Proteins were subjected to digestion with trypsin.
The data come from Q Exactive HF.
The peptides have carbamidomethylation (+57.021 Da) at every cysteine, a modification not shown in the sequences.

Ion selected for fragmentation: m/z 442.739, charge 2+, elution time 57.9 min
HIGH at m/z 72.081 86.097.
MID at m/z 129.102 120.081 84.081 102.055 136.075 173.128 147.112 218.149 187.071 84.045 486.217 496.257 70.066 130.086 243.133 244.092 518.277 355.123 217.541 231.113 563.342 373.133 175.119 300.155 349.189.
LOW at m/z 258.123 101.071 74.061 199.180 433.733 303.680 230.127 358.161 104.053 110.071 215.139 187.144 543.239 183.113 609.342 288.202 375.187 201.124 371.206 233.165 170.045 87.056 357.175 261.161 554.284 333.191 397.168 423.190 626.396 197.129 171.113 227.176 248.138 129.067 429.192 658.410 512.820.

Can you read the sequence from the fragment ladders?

For the precursor at m/z 442.739 in charge state 2+, the neutral mass is 883.463 Da.

For the y series, read from the C-terminus and start from water plus a proton (19.018):
y1 147.112: +128.094 = K
y2 218.149: +71.037 = A
y3 349.189: +131.040 = M
y4 496.257: +147.068 = F
y5 609.342: +113.085 = L/I
The last y ion falls 275.13 short of MH+, which corresponds to a mass that would fit F + Q, or K + M(+15.99)

From these steps alone: [275.13 Da]LFMAK. Each L may be isoleucine.

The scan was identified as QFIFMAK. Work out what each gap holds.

- QF: calculated 275.127, observed 275.13
Calculated mass 883.463 Da; observed 883.463 Da.

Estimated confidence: 0.99
Assignments: 84.045 (imm Q-NH3), 84.081 (imm K-NH3), 86.097 (imm L/I), 101.071 (a1), 104.053 (imm M), 120.081 (imm F), 129.102 (y1-H2O), 130.086 (y1-NH3), 147.112 (y1), 201.124 (y2-NH3), 218.149 (y2), 248.138 (a2), 258.123 (b2-H2O), 349.189 (y3), 371.206 (b3-H2O), 433.733 (prec-H2O^2), 496.257 (y4), 518.277 (b4-H2O), 609.342 (y5)